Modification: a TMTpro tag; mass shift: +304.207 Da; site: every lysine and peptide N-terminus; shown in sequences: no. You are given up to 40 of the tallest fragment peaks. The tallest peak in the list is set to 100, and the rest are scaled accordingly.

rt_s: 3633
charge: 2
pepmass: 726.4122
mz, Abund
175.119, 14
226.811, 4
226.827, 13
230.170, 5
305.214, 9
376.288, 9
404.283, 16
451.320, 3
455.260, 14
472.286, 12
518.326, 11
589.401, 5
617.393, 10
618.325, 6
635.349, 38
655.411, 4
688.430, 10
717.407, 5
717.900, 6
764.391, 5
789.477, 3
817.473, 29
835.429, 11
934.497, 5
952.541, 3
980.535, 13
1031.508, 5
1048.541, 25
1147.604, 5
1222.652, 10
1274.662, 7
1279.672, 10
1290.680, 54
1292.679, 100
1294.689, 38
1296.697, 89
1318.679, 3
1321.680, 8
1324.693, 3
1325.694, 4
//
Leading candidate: VNVAEYPSLR (confidence 99%)
Monoisotopic mass: 1450.8105 Da | Explained intensity: 42% | Bonds covered: 7 of 9 | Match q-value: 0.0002 | Order not shown by the fragments: P7-L9
Fragment ions: 175.119: y(1) +R | 472.286: y(4) +PSL | 635.349: y(5) +Y | 764.391: y(6) +E | 835.429: y(7) +A | 934.497: y(8) +V | 1048.541: y(9) +N | 404.283: b(1) +V | 518.326: b(2) +N | 617.393: b(3) +V | 688.430: b(4) +A | 817.473: b(5) +E | 980.535: b(6) +Y | 455.260: y(4)-NH3 | 618.325: y(5)-NH3 | 1031.508: y(9)-NH3 | 376.288: a(1) | 589.401: a(3) | 789.477: a(5) | 952.541: a(6) | 717.407: prec-H2O++ | 717.900: prec-NH3++ | 305.214: intact tag

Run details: Protease for the digest: trypsin. The experiment used Orbitrap Fusion Lumos as its mass spectrometer.